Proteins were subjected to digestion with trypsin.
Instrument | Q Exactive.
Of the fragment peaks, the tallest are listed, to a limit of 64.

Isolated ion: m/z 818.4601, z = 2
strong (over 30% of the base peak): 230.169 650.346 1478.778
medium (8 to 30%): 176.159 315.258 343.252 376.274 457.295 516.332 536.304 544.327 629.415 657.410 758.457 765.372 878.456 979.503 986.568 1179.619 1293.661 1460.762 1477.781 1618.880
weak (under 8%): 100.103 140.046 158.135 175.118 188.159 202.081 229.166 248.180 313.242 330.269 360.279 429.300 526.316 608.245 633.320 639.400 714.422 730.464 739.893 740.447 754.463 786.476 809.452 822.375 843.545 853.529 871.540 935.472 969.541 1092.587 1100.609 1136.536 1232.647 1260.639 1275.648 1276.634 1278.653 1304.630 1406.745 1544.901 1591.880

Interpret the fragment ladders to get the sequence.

Precursor: m/z 818.4601; charge: 2+; neutral mass: 1634.906 Da.

y ions, from the C-terminus, starting at water plus a proton (19.018):
y1 376.274: +357.256 = K(+229.16)
y2 536.304: +160.030 = C(+57.02)
y3 650.346: +114.042 = N
y4 765.372: +115.026 = D
y5 878.456: +113.084 = L/I
y6 979.503: +101.047 = T
y7 1092.587: +113.084 = L/I
y8 1179.619: +87.032 = S
y9 1293.661: +114.042 = N
Step from the last y ion to MH+: 342.25 = L/I with the terminal +229.16

Reading from the N-terminal end, the b series starts at a proton (1.007):
b1 343.252: +342.245 = L/I with the terminal +229.16
b2 457.295: +114.043 = N
b3 544.327: +87.032 = S
b4 657.410: +113.083 = L/I
b5 758.457: +101.047 = T
b6 871.540: +113.083 = L/I
b7 986.568: +115.028 = D
b8 1100.609: +114.041 = N
b9 1260.639: +160.030 = C(+57.02)
From the final b ion to the full peptide (MH+, water subtracted): 357.26 = K(+229.16)

Matched peptide: (tmt)-INSITLDNC(cam)K(tmt). Calculated mass: 1634.907 Da. Note that the steps do not separate L from I.

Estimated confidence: 0.99
Assignments:
| m/z | ion |
|---|---|
| 202.081 | int NS |
| 230.169 | whole tag |
| 315.258 | a1 |
| 343.252 | b1 |
| 376.274 | y1 |
| 429.300 | a2 |
| 457.295 | b2 |
| 516.332 | a3 |
| 526.316 | b3-H2O |
| 536.304 | y2 |
| 544.327 | b3 |
| 629.415 | a4 |
| 633.320 | y3-NH3 |
| 639.400 | b4-H2O |
| 650.346 | y3 |
| 657.410 | b4 |
| 730.464 | a5 |
| 740.447 | b5-H2O |
| 758.457 | b5 |
| 765.372 | y4 |
| 809.452 | p-H2O²⁺ |
| 843.545 | a6 |
| 853.529 | b6-H2O |
| 871.540 | b6 |
| 878.456 | y5 |
| 969.541 | b7-NH3 |
| 979.503 | y6 |
| 986.568 | b7 |
| 1092.587 | y7 |
| 1100.609 | b8 |
| 1179.619 | y8 |
| 1232.647 | a9 |
| 1260.639 | b9 |
| 1275.648 | y9-H2O |
| 1276.634 | y9-NH3 |
| 1293.661 | y9 |